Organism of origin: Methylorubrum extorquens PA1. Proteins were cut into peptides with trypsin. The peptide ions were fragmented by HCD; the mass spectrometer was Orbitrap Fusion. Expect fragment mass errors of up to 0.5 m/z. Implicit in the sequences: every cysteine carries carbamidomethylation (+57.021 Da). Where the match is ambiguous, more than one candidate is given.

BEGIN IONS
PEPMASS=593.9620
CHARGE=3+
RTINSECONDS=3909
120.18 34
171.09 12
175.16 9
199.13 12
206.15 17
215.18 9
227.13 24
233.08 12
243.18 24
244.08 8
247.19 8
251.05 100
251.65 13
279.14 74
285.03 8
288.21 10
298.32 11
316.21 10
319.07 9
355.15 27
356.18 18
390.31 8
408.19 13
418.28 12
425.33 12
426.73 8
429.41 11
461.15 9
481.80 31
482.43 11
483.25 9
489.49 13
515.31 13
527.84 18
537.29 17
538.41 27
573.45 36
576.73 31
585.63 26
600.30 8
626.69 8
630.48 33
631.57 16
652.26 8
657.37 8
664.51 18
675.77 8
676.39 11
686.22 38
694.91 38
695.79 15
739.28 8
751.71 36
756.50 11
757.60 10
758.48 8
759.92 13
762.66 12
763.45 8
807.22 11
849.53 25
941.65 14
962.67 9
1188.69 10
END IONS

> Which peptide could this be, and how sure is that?
MFIEAPELSSHSYIR (confidence 0.99)

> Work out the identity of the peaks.
120.18 -> F immonium; 175.16 -> y1; 251.05 -> a2; 279.14 -> b2; 288.21 -> y2; 425.33 -> y7^2; 481.80 -> y8^2; 538.41 -> y4; 630.48 -> y11^2; 657.37 -> y5-H2O; 694.91 -> y12^2; 751.71 -> y13^2; 762.66 -> y6; 849.53 -> y7; 962.67 -> y8; 1188.69 -> y10

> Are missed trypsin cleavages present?
There are none.

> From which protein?
Purine nucleoside phosphorylase (pgeF, A0AAX3WBS7), residues 1 to 15; the same sequence is also encoded elsewhere (other genes: 2).

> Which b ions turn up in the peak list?
b2.